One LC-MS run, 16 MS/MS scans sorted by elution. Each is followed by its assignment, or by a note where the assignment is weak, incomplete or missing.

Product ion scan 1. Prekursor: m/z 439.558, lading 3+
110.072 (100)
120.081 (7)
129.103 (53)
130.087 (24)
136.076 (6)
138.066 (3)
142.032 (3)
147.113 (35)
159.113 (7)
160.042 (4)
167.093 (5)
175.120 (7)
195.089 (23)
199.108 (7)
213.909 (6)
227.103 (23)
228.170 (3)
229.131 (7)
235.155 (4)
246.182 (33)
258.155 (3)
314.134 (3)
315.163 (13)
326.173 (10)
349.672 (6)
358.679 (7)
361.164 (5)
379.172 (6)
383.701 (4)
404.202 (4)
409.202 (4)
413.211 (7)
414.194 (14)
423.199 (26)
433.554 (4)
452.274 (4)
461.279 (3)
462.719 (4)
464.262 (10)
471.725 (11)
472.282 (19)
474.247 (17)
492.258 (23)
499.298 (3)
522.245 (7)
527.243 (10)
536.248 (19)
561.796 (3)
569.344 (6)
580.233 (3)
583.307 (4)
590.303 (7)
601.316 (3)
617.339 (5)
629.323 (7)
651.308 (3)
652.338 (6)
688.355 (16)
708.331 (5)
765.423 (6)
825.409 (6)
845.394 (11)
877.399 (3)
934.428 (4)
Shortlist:
#1 HGPSIHSEPEVK | almost certain, 99%
Chemical formula: C57H89N17O19 | Protein: Carboxypeptidase A1 (cpa1, Q4VBJ2)
Fragment matches: 110.07 imm(H); 129.10 y1-H2O; 130.09 y1-NH3; 147.11 y1; 167.09 a2; 195.09 b2; 199.11 int(EP-CO); 227.10 int(EP); 228.17 y2-H2O; 246.18 y2; 314.13 int(SEP); 315.16 b6(2+); 326.17 int(PEV); 349.67 b7-H2O(2+); 358.68 b7(2+); 361.16 b4-H2O; 379.17 b4; 404.20 y7-H2O(2+); 413.21 y7(2+); 414.19 b8-H2O(2+); 423.20 b8(2+); 433.55 prec-H2O(3+); 462.72 b9-H2O(2+); 464.26 a5; 471.73 b9(2+); 472.28 y4; 474.25 b5-H2O; 492.26 b5; 527.24 b10-H2O(2+); 536.25 b10(2+); 561.80 y10(2+); 583.31 y5-H2O; 590.30 y11(2+); 601.32 y5; 629.32 b6; 651.31 int(PSIHSE); 688.36 y6; 825.41 y7; 845.39 b8

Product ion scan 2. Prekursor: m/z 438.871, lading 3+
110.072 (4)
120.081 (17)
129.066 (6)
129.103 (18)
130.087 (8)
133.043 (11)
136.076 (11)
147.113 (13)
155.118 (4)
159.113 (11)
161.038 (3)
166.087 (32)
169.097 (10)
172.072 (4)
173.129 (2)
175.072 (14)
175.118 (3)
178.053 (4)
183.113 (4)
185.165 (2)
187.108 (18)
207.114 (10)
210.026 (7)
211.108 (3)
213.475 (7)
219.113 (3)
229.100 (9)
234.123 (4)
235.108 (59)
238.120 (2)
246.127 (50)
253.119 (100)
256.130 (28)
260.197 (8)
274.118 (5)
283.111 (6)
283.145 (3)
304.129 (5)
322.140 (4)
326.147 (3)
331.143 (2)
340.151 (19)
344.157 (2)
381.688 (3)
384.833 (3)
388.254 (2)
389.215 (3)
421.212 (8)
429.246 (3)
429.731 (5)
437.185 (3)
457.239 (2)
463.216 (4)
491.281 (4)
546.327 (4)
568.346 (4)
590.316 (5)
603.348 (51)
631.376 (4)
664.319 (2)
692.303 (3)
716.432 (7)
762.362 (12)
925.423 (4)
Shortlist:
#1 AGNFYGDAEKDK | more likely than not, 70%
#2 anything else | less likely, 30%
Fragment matches: 120.08 imm(F); 129.07 b2; 129.10 y1-H2O; 130.09 y1-NH3; 136.08 imm(Y); 147.11 y1; 187.11 y3-NH3(2+); 381.69 y7(2+); 463.22 y8(2+); 590.32 y5; 762.36 y7; 925.42 y8

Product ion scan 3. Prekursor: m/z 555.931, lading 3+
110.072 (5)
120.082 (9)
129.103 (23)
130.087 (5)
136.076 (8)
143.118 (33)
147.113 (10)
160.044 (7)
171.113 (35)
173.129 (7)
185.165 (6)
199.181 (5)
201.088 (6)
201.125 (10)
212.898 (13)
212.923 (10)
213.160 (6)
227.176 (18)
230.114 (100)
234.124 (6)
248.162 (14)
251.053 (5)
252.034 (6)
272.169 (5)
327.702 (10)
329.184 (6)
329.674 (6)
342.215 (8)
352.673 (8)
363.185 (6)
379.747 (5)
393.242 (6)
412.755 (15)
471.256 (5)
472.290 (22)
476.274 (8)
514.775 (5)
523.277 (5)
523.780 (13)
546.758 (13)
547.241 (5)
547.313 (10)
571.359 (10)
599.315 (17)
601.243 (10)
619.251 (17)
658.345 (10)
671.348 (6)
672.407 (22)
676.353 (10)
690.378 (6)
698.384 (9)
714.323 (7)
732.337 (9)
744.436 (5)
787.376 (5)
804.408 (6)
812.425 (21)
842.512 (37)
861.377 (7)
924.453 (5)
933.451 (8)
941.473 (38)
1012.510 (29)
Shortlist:
#1 EM[Oxidation]RDAIEQEAIDTK picked at isotope +1 | almost certain, 99%
Chemical formula: C67H113N19O28S | Protein: chitinase (chia.1, Q7ZVF1)
Fragment matches: 129.10 y1-H2O; 130.09 y1-NH3; 147.11 y1; 248.16 y2; 329.67 y6-H2O(2+); 363.19 y3; 476.27 y4; 514.78 y9-H2O(2+); 523.78 y9(2+); 547.31 y5; 601.24 b5-H2O; 619.25 b5; 658.35 y6-H2O; 676.35 y6; 714.32 b6-H2O; 732.34 b6; 787.38 y7-NH3; 804.41 y7; 861.38 b7; 933.45 y8

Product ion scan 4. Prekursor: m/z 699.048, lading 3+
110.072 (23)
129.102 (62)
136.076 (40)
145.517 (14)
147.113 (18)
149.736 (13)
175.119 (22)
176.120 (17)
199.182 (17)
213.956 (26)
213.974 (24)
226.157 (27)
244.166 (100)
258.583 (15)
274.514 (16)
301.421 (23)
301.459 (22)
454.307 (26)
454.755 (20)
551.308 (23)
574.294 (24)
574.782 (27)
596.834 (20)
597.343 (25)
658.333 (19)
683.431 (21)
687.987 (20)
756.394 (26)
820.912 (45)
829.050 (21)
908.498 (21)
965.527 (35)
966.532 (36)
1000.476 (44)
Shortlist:
#1 IIRGDKPADYGPVEEPLPK picked at isotope +1 | highly likely, 90%
Chemical formula: C95H152N24O29 | Protein: Membrane-associated progesterone receptor component 1 (pgrmc1, Q5U3G0)
Fragment matches: 129.10 y1-H2O; 136.08 imm(Y); 147.11 y1; 199.18 a2; 244.17 y2; 454.31 y4; 454.76 y8(2+); 683.43 b6; 756.39 b14(2+); 820.91 b15(2+); 908.50 y8; 965.53 y9; 966.53 b9

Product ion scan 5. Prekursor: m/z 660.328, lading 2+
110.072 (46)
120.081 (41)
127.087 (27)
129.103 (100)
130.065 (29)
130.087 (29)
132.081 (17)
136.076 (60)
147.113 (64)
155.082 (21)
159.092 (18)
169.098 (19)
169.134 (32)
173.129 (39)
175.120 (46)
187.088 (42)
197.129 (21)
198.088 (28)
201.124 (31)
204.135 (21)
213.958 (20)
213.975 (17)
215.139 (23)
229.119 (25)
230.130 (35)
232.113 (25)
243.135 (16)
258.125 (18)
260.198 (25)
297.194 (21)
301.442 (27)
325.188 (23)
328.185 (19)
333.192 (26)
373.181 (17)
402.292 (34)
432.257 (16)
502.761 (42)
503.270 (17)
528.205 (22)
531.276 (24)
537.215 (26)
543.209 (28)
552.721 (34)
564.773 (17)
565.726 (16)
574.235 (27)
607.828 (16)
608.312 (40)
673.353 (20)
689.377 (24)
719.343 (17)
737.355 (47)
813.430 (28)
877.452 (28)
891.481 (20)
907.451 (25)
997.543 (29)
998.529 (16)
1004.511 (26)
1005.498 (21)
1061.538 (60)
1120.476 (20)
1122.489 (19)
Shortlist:
#1 AWGPGLETGM[Oxidation]VGK picked at isotope +1 | almost certain, 99%
Chemical formula: C58H91N15O18S | Protein: Filamin-C isoform X1 (flncb, A0AC58J9J5)
Fragment matches: 129.10 y1-H2O; 130.09 y1-NH3; 147.11 y1; 159.09 imm(W); 204.14 y2; 230.13 a2; 258.13 b2; 325.19 int(GPGL); 502.76 y10(2+); 531.28 y11(2+); 608.31 y6; 673.35 y7-CH4SO; 719.34 y7-H2O; 737.36 y7; 907.45 y9; 997.54 y11-CH4SO; 1004.51 y10; 1061.54 y11

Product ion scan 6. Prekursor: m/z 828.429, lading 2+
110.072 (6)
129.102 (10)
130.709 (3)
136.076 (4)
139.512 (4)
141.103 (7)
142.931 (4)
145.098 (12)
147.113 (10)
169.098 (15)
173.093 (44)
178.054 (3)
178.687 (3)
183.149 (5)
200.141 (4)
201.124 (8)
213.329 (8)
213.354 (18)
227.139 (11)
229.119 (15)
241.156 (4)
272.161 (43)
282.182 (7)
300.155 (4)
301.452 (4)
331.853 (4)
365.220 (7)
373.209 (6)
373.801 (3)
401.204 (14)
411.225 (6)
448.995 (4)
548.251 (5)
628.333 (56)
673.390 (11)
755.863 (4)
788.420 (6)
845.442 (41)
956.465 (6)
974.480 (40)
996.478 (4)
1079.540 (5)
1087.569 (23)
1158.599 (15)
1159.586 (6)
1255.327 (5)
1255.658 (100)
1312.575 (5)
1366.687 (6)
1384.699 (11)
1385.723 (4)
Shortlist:
#1 TAVEPALEGS[Formyl]PTAGSLK | highly likely, 85%
#2 anything else | less likely, 15%
Chemical formula: C71H118N18O27 | Protein: Apolipoprotein A-II (apoa2, B3DFP9)
Fragment matches: 129.10 y1-H2O; 141.10 int(PA-CO); 145.10 a2; 147.11 y1; 169.10 int(PA); 173.09 b2; 201.12 int(SL); 229.12 int(VE); 272.16 b3; 282.18 int(PAL); 300.16 int(AVE); 373.21 a4; 401.20 b4; 411.23 int(EPAL); 628.33 y13(2+); 673.39 y7; 788.42 y8; 845.44 y9; 956.47 y10-H2O; 974.48 y10; 1087.57 y11; 1158.60 y12; 1255.66 y13; 1366.69 y14-H2O; 1384.70 y14

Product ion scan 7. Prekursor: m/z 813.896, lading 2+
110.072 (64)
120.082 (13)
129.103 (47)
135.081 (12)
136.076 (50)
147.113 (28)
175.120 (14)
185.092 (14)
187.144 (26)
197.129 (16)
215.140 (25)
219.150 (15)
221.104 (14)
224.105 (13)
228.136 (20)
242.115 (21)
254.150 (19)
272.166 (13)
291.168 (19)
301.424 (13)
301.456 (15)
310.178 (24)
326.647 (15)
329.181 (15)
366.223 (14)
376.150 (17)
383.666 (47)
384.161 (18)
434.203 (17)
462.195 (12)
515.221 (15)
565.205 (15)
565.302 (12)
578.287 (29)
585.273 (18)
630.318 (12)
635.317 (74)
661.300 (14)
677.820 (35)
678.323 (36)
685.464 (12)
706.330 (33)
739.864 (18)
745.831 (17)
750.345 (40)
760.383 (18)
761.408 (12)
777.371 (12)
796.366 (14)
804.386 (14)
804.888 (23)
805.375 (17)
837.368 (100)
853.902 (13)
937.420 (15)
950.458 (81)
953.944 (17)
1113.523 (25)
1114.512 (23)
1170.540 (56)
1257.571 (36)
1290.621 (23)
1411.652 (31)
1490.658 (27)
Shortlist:
#1 LTGPSGYLSDGPGNYK picked at isotope +1 | almost certain, 99%
Chemical formula: C72H108N18O25 | Protein: Attractin (atrn, A0AB13A8Y1)
Fragment matches: 129.10 y1-H2O; 136.08 imm(Y); 147.11 y1; 185.09 int(PS); 187.14 a2; 197.13 b2-H2O; 215.14 b2; 224.11 int(GPS-H2O); 242.12 int(GPS); 254.15 b3-H2O; 310.18 y2; 578.29 y5; 635.32 y6; 677.82 y13(2+); 678.32 y13(2+) isotope; 706.33 y14(2+); 750.35 y7; 804.39 prec-H2O(2+); 804.89 prec-NH3(2+); 837.37 y8; 950.46 y9; 1113.52 y10; 1170.54 y11; 1257.57 y12; 1411.65 y14

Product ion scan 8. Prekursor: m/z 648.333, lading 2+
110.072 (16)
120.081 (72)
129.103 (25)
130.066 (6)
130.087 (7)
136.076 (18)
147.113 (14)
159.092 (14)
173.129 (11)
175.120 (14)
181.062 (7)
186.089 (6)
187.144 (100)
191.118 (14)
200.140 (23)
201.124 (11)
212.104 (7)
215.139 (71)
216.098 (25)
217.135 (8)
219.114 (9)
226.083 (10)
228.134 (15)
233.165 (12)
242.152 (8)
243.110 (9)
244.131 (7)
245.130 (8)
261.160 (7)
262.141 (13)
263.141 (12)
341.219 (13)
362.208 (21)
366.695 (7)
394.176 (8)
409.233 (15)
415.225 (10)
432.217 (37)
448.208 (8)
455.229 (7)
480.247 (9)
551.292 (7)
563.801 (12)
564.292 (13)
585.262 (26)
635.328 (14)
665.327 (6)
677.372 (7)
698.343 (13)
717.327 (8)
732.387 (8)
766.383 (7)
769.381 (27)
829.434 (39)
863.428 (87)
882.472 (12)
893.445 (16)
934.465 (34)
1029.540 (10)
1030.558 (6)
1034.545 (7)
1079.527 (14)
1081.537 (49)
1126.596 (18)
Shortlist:
#1 TLFAPTNAAFDK | almost certain, 99%
Chemical formula: C60H90N14O18 | Protein: Periostin (postnb, A0A0R4IS83)
Fragment matches: 120.08 imm(F); 129.10 y1-H2O; 130.09 y1-NH3; 147.11 y1; 186.09 int(NA); 187.14 a2; 191.12 int(FA-CO); 215.14 b2; 216.10 int(TN); 219.11 int(FA); 233.17 int(LF-CO); 244.13 y2-H2O; 261.16 int(LF); 262.14 y2; 362.21 b3; 432.22 y8(2+); 455.23 int(PTNAA); 480.25 y4; 665.33 y6; 863.43 y8; 934.47 y9; 1081.54 y10

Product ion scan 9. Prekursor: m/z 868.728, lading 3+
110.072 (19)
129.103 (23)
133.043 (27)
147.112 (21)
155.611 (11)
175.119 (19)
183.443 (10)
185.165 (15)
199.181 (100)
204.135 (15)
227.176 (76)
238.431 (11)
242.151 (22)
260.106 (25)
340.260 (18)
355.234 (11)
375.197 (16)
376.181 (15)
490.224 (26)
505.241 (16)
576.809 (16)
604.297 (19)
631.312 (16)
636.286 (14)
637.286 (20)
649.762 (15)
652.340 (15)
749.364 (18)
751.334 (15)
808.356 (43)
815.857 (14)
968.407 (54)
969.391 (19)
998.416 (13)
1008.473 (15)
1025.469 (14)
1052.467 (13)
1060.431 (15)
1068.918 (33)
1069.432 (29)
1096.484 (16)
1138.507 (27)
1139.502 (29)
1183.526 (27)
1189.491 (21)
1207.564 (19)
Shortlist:
#1 IILQPQHM[Oxidation]DDVC[Carbamidomethyl]GLC[Carbamidomethyl]GNFNGN[Deamidated]GK | about even, 60%
#2 IILQPQHM[Oxidation]DDVC[Carbamidomethyl]GLC[Carbamidomethyl]GNFN[Deamidated]GNGK | less likely, 35%
These differ only in where the modification sits.
Protein: Mucin-5B (muc2.1, A0AC58IXE6)
Fragment matches (top candidate): 110.07 imm(H); 129.10 y1-H2O; 133.04 imm(C(cam)); 147.11 y1; 199.18 a2; 204.14 y2; 227.18 b2; 242.15 int(LQ); 260.11 int(VC[Carbamidomethyl]); 340.26 b3; 355.23 int(ILQ); 376.18 y4; 490.22 y5; 604.30 b10(2+); 637.29 y6; 649.76 y12(2+); 751.33 y7; 808.36 y8; 968.41 y9; 1060.43 y19-NH3(2+); 1068.92 y19(2+); 1138.51 y11; 1139.50 y11 isotope; 1189.49 y21(2+); 1207.56 b10

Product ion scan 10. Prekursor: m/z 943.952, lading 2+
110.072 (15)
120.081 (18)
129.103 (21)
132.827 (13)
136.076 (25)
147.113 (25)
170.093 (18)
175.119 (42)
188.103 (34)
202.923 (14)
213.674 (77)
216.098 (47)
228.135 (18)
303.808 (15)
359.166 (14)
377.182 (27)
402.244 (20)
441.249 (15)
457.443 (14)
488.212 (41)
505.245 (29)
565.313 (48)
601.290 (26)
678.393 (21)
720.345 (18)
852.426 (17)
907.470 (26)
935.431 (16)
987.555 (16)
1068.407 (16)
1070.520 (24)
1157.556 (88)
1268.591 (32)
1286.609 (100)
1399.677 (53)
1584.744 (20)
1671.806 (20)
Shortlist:
#1 [Carbamidomethyl]-SASGQIESYNDIYQVR | about even, 60%
#2 anything else | about even, 40%
Fragment matches: 136.08 imm(Y); 175.12 y1; 188.10 a2; 216.10 b2; 228.14 int(QV); 402.24 y3; 488.21 b5; 565.31 y4; 601.29 b6; 678.39 y5; 907.47 y7; 935.43 prec-NH3(2+); 1070.52 y8; 1157.56 y9; 1268.59 y10-H2O; 1286.61 y10; 1399.68 y11; 1584.74 y13; 1671.81 y14

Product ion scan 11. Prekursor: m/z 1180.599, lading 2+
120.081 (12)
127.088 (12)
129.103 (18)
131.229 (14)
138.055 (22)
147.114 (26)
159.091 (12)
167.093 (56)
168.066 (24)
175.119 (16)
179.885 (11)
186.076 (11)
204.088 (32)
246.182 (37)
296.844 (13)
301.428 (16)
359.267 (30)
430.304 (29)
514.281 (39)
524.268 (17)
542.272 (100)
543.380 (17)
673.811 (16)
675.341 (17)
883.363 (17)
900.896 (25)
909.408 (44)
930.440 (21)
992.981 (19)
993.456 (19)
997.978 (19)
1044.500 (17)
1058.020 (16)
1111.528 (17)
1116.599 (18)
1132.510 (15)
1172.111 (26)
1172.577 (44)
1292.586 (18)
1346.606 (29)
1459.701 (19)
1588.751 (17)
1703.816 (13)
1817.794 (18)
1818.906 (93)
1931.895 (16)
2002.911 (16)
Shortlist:
#1 VFTH[Carbamidomethyl]PQYNSNTIENDIALVK | more likely than not, 70%
#2 anything else | less likely, 30%
Fragment matches: 120.08 imm(F); 129.10 y1-H2O; 147.11 y1; 246.18 y2; 359.27 y3; 430.30 y4; 514.28 a4; 524.27 b4-H2O; 542.27 b4; 543.38 y5; 673.81 b11(2+); 900.90 b15-NH3(2+); 909.41 b15(2+); 930.44 b7; 1044.50 b8; 1058.02 b18(2+); 1346.61 b11; 1459.70 b12; 1588.75 b13; 1817.79 b15; 1818.91 y16

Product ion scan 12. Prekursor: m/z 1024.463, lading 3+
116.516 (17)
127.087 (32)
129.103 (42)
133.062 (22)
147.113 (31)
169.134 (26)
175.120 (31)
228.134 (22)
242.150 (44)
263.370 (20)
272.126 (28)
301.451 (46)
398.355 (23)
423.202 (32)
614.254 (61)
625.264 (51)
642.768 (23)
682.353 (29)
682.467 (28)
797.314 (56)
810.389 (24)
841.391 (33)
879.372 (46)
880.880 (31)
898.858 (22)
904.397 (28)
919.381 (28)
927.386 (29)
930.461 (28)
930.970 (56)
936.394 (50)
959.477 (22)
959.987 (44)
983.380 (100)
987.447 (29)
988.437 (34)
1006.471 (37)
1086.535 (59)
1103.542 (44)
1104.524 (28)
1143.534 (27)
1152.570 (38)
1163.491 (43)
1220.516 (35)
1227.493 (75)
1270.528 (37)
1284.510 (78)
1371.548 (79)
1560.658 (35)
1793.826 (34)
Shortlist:
#1 LQTC[Carbamidomethyl]NQLEVLGGPTSTSGPFGEGDSDTM[Oxidation]R picked at isotope +1 | highly likely, 90%
Chemical formula: C125H200N36O50S2 | Protein: Alpha-mannosidase (man2b1, A0A8M2BH83)
Fragment matches: 175.12 y1; 228.13 int(LGG); 242.15 b2; 423.20 y3; 614.25 y11(2+); 625.26 y5; 642.77 y12(2+); 797.31 y7; 841.39 b7-NH3; 879.37 y17(2+); 898.86 y18-H2O(2+); 904.40 y19-CH4SO(2+); 919.38 y9-CH4SO; 927.39 y19-H2O(2+); 936.39 y19(2+); 983.38 y9; 987.45 b8; 1086.54 b9; 1220.52 y12-CH4SO; 1227.49 y11; 1284.51 y12; 1371.55 y13

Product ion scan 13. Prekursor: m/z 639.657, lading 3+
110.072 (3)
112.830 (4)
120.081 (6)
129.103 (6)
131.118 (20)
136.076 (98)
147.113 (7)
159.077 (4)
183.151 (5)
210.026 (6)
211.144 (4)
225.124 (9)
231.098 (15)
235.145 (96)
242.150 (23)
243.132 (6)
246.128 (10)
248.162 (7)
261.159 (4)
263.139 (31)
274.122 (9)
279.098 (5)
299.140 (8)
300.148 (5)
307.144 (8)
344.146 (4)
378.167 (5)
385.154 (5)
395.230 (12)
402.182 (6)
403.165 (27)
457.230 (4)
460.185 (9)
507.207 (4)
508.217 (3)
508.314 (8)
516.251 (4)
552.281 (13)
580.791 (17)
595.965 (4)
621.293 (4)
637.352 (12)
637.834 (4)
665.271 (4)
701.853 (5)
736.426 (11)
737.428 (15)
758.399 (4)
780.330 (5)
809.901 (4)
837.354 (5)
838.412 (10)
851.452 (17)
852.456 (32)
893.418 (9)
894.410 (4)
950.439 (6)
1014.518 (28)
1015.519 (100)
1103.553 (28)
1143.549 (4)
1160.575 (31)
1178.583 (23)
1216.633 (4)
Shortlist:
#1 LQC[Carbamidomethyl]LEIPILSDRD[Carbamidomethyl]C[Carbamidomethyl]K | less likely, 30%
#2 LQC[Carbamidomethyl]LEIPILSD[Carbamidomethyl]RDC[Carbamidomethyl]K | less likely, 30%
#3 LQC[Carbamidomethyl]LE[Carbamidomethyl]IPILSDRDC[Carbamidomethyl]K | less likely, 15%
#4 anything else | less likely, 25%
These differ only in where the modification sits.
Fragment matches (top candidate): 129.10 y1-H2O; 147.11 y1; 225.12 b2-NH3; 231.10 y3-H2O(2+); 242.15 b2; 307.14 y2; 385.15 b3-NH3; 402.18 b3; 580.79 y9(2+); 701.85 y11(2+); 758.40 y12(2+); 837.35 y6; 838.41 y13(2+); 950.44 y7; 1143.55 y9-NH3; 1160.58 y9

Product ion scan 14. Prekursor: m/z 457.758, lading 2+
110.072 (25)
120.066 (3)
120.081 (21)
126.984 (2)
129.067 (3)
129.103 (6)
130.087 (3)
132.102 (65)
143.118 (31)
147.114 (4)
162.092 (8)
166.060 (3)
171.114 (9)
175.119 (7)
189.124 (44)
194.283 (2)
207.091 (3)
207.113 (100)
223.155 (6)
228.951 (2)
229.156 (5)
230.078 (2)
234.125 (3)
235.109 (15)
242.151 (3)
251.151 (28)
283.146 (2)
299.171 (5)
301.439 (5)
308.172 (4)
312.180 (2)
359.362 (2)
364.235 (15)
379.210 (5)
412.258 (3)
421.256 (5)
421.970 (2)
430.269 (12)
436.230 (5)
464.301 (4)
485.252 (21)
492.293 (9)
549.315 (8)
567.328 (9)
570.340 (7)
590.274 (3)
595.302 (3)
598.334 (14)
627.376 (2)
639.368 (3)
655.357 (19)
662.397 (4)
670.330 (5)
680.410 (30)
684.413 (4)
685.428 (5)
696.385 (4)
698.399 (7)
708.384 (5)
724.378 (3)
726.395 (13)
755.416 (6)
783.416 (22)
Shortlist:
#1 SFLHLGAGL | almost certain, 99%
Chemical formula: C43H67N11O11
Fragment matches: 110.07 imm(H); 120.08 imm(F); 129.07 int(GA); 132.10 y1; 171.11 y2-H2O; 189.12 y2; 207.11 a2; 223.16 int(LH-CO); 234.13 b4-H2O(2+); 235.11 b2; 242.15 y3-H2O; 251.15 int(LH); 299.17 y4-H2O; 308.17 int(HLG); 364.24 int(LHL); 379.21 int(HLGA); 421.26 int(LHLG); 430.27 y5; 485.25 b4; 567.33 y6; 570.34 a5; 598.33 b5; 655.36 b6; 680.41 y7; 698.40 a7; 708.38 b7-H2O; 726.40 b7; 783.42 b8

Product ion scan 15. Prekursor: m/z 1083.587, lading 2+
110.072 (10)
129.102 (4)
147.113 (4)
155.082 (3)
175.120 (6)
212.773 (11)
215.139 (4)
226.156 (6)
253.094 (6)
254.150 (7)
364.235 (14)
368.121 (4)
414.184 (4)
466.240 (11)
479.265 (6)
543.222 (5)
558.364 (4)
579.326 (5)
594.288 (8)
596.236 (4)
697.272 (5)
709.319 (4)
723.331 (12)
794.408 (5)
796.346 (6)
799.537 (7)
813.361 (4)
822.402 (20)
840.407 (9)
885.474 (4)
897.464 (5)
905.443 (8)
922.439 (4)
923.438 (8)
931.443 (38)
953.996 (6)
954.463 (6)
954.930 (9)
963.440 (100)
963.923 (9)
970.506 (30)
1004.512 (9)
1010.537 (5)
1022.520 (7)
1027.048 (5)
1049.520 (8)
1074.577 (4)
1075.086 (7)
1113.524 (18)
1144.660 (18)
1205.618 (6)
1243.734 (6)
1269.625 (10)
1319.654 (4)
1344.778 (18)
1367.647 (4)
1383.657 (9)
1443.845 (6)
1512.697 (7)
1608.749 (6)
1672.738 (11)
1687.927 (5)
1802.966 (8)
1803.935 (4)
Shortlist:
#1 ILHDDEVTVTEDKLNALIK | almost certain, 99%
Chemical formula: C95H160N24O33 | Protein: Large ribosomal subunit protein P1 (rplp1, Q6P5K5)
Fragment matches: 110.07 imm(H); 129.10 y1-H2O; 147.11 y1; 364.24 b3; 368.12 int(HDD); 479.27 b4; 558.36 y5; 594.29 b5; 723.33 b6; 794.41 a7; 799.54 y7; 822.40 b7; 897.46 b16(2+); 905.44 b8-H2O; 923.44 b8; 954.00 b17(2+); 970.51 y17(2+); 1004.51 b9-H2O; 1010.54 b18(2+); 1022.52 b9; 1027.05 y18(2+); 1074.58 prec-H2O(2+); 1075.09 prec-NH3(2+); 1144.66 y10; 1243.73 y11; 1344.78 y12; 1367.65 b12; 1443.85 y13; 1687.93 y15; 1802.97 y16

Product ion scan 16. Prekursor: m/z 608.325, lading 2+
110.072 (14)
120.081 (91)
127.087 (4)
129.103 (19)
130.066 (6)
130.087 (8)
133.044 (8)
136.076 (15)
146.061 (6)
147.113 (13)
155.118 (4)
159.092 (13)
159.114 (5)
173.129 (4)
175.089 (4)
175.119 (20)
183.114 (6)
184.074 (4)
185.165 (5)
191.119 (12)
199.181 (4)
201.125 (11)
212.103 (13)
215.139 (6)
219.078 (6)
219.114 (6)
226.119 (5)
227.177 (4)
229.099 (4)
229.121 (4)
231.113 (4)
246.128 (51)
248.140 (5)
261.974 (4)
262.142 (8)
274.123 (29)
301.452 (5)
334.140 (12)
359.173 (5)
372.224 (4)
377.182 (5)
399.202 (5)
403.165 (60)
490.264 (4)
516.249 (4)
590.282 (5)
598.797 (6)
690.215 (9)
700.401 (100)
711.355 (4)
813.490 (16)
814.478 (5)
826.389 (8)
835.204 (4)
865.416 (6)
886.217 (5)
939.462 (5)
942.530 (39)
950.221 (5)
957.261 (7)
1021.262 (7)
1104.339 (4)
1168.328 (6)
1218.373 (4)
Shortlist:
#1 C[Carbamidomethyl]LEIPILSDR | almost certain, 99%
Chemical formula: C52H90N14O17S
Fragment matches: 133.04 a1; 173.13 int(LS-CO); 175.12 y1; 183.11 int(LS-H2O); 199.18 int(IL-CO); 201.13 int(LS); 227.18 int(IL); 246.13 a2; 274.12 b2; 359.17 y3-H2O; 377.18 y3; 403.17 b3; 490.26 y4; 516.25 b4; 700.40 y6; 813.49 y7; 942.53 y8

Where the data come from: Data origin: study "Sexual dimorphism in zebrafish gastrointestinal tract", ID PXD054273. Organism: Danio rerio. The sample: material: gastrointestinal tract. Digestion of the proteins employed trypsin. Tandem mass spectra were obtained on Q Exactive HF by means of HCD fragmentation.